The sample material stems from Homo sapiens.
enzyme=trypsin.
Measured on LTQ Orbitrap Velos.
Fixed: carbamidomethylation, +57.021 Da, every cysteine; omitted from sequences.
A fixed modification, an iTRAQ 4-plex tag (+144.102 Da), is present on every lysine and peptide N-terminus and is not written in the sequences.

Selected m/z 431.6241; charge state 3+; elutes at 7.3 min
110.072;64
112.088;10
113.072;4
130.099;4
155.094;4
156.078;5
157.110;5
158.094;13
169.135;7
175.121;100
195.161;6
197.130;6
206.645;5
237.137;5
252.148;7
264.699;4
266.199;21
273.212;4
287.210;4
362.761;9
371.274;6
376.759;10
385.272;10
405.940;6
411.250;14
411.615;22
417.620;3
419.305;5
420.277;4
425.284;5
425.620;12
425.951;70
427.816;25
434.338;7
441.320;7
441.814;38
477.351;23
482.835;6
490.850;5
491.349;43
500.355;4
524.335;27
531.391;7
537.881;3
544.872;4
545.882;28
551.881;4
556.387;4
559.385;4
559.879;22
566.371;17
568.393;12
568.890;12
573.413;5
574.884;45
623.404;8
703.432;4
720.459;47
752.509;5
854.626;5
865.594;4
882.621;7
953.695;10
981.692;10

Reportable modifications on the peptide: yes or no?
No reportable modification.

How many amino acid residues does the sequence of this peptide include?
Its length is 8 residues.

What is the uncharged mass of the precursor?
Take the m/z, subtract 1.00728, multiply what remains by 3, and you get 1291.850 Da.

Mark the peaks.
175.12,y1
425.95,precursor-NH3(3+)
110.07,H immonium
720.46,y6
491.35,b6(2+)
441.81,b5(2+)
524.34,y4
559.88,b7(2+)
411.25,y3
158.09,y1-NH3
425.62,precursor-H2O(3+)
953.70,a6
112.09,R-NH3 immonium
376.76,b4-NH3(2+)
981.69,b6
385.27,b4(2+)
623.40,y5
882.62,b5
169.14,int PV-CO
482.84,b6-NH3(2+)
197.13,int PV
854.63,a5
157.11,y1-H2O
573.41,b2
237.14,int VH
752.51,b4-NH3
703.43,y6-NH3
556.39,b2-NH3
865.59,b5-NH3
287.21,b2(2+)

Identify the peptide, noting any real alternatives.
KRPVIVHR
Match probability: 0.99
Could also be: none found

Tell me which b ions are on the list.
b2, b4, b5, b6 and b7.